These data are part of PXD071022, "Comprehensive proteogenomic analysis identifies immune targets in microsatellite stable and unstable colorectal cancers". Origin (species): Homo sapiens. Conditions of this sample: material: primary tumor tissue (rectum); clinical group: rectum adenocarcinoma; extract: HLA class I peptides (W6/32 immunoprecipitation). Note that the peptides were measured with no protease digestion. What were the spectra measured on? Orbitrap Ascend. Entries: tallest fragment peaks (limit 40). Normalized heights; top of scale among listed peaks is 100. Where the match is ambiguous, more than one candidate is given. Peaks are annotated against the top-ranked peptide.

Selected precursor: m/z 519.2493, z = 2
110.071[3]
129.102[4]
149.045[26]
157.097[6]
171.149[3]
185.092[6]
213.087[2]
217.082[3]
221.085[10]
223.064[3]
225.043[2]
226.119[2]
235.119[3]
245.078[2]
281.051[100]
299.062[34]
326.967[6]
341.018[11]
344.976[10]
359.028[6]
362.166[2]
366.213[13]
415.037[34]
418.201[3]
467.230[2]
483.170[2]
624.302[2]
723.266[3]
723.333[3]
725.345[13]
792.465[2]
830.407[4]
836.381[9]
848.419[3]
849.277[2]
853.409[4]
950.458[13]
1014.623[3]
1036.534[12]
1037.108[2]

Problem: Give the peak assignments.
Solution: Imm-H 110.07 | a2 157.10 | b2 185.09 | y3 366.21 | y7-H2O++ 418.20 | y5 624.30 | y6 725.35 | y7-NH3 836.38 | y7 853.41 | y8 950.46

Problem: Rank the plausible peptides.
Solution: SPQTEEPHL (confidence 99%)

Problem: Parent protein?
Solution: Histone-lysine N-methyltransferase 2D (KMT2D, O14686), residues 807 to 815.

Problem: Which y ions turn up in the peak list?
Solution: y3, y5, y6, y7 and y8.

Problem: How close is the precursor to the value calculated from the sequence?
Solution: Taking 519.2485 as the calculated m/z, the error equals +1.5 ppm.

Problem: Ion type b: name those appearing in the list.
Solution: b2.